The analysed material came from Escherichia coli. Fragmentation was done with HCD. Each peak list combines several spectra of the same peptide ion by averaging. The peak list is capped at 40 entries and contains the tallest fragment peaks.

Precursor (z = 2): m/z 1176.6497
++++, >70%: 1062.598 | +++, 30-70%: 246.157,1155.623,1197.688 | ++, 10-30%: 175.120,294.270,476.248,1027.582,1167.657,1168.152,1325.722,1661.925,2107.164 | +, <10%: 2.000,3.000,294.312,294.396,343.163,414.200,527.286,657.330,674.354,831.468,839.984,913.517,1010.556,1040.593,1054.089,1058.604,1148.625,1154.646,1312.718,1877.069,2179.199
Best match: LDNLAFPLRDGIPVLLETEAR
Estimated confidence: secure, 99%
Modifications: none; Calculated monoisotopic mass: 2351.2849 Da; Explained intensity: 88%; Bonds covered: 11 of 20; Protein: UPF0434 protein YcaR (ycaR, P0AAZ7); Location: 31-51
Ions assigned: 175.120 y1 | 246.157 y2 | 343.163 b3 | 414.200 DNLA internal | 476.248 y4 | 527.286 b5 | 657.330 b6-17 | 674.354 b6 | 831.468 y7 | 839.984 y15^2+ | 913.517 y16^2+ | 1010.556 y9-17 | 1027.582 y9 | 1040.593 b9 | 1054.089 b19^2+ | 1062.598 y19^2+ | 1155.623 b10 | 1167.657 precursor-18^2+ | 1168.152 precursor-17^2+ | 1197.688 y11 | 1312.718 y12 | 1325.722 b12 | 1661.925 y15-17 | 1877.069 b17 | 2107.164 b19